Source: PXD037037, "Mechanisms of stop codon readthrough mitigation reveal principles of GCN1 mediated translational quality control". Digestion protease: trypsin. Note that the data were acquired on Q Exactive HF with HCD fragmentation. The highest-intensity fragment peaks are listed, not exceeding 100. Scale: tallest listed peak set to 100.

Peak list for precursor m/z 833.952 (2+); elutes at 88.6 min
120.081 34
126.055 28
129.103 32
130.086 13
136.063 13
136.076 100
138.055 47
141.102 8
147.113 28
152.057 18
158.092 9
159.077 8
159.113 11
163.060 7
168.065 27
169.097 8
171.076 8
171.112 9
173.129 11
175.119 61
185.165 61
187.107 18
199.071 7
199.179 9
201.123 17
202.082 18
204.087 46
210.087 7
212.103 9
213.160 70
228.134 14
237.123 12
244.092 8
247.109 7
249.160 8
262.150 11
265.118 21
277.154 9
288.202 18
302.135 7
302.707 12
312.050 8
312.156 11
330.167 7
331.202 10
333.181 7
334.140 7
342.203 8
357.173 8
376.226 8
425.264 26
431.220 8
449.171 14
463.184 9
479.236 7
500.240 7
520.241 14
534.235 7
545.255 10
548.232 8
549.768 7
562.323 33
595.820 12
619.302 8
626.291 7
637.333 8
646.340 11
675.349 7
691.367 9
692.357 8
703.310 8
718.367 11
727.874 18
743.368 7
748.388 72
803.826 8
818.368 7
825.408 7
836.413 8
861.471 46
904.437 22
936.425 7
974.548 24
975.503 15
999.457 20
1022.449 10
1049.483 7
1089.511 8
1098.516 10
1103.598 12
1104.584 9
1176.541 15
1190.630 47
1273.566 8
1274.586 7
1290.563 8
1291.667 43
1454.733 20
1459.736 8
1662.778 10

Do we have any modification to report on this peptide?
Nope.

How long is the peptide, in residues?
14 residues in total.

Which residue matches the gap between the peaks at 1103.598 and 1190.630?
A difference of 87.032 is observed; it matches serine (S), residue mass 87.032.

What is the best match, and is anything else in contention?
VLYTSELLGEHHIR
Reliability: secure, 99%

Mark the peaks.
136.076 (imm(Y)), 158.092 (y1-NH3), 171.112 (internal-LG), 175.119 (y1), 185.165 (a2), 213.160 (b2), 237.123 (internal-YT-CO), 247.109 (internal-YT-H2O), 249.160 (internal-LY-CO), 265.118 (internal-YT), 277.154 (internal-LY), 288.202 (y2), 312.156 (internal-SEL-H2O), 330.167 (internal-SEL), 376.226 (b3), 425.264 (y3), 562.323 (y4), 595.820 (y10^2), 637.333 (y11-H2O^2), 646.340 (y11^2), 691.367 (y5), 727.874 (y12^2), 748.388 (y6), 861.471 (y7), 974.548 (y8), 1103.598 (y9), 1190.630 (y10), 1291.667 (y11), 1454.733 (y12)